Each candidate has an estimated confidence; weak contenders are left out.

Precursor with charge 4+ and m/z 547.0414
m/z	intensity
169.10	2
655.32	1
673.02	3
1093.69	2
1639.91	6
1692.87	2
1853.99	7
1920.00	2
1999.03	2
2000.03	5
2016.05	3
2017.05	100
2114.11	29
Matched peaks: 655.32: y5; 1692.87: y14; 1920.00: y16; 2017.05: y17; 673.02: y17^3+; 2114.11: y18; 169.10: b2; 1999.03: y17-H2O; 2000.03: y17-NH3
First choice: APPARPVKGAYREHPYGRY (90%)
Monoisotopic mass: 2184.1341 Da
Bond coverage: 5 of 18
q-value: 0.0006
Protein match: KH domain-containing, RNA-binding, signal transduction-associated protein 1 (KHDRBS1, Q07666)
Location: 425-443
Precursor neutral mass: 2184.136 Da
Order not fixed by the main ion series: A4-R5, P6-H14, P15-Y19

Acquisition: Organism: Homo sapiens. Cell pellets lysed in detergent buffer, MHC-I complexes immunoprecipitated with W6/32 beads, acid-eluted, peptides desalted on C18 stage tips; nanoLC C18 (56 or 106 min gradient) on Q Exactive HF, positive mode, top-20 DDA. Sample details: strain: Fibro-iPSC; material: cells; treatment: untreated; extract: MHC class I immunoprecipitation (W6/32). Enzyme field: none; sample not digested. Data acquired on Q Exactive HF.